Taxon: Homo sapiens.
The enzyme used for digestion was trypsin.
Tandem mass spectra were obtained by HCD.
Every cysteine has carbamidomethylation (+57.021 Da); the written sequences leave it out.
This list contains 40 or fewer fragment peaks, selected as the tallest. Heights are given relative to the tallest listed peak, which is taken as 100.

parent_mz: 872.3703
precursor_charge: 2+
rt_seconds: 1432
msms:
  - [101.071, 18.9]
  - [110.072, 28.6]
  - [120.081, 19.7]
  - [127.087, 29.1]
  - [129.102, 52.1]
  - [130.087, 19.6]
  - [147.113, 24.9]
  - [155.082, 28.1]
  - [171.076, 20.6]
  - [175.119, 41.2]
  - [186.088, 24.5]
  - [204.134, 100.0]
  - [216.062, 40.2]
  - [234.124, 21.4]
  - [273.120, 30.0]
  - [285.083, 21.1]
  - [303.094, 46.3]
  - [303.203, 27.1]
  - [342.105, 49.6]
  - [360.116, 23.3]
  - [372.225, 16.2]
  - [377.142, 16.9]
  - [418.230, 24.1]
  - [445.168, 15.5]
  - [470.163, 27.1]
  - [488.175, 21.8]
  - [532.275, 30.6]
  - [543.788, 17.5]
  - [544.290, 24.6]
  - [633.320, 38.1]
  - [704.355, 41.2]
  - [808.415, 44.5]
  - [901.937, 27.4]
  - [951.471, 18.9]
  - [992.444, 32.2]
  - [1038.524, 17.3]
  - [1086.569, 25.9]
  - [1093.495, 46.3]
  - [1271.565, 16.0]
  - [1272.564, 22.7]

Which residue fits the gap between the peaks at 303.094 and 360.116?
A residue mass of 57.021, that of glycine (G), matches the observed gap of 57.022.

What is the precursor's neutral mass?
Evaluating 2 × (m/z − 1.00728) gives 1742.726 Da.

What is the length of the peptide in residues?
Length: 16 residues.

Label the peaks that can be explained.
y1 147.113
y2 204.134
y3 303.203
y4 418.230
y5 532.275
y6 633.320
y7 704.355
y9 992.444
y10 1093.495
b2 216.062
b3 303.094
b4 360.116
b5 488.175
y1-H2O 129.102
y1-NH3 130.087
b3-H2O 285.083
b4-H2O 342.105
b5-H2O 470.163
int GQ 186.088
int SGQ 273.120
imm(Q) 101.071

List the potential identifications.
(carb)-GDSGQYTCQATNDVGK
Assignment confidence: 99%

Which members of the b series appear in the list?
b2, b3, b4 and b5.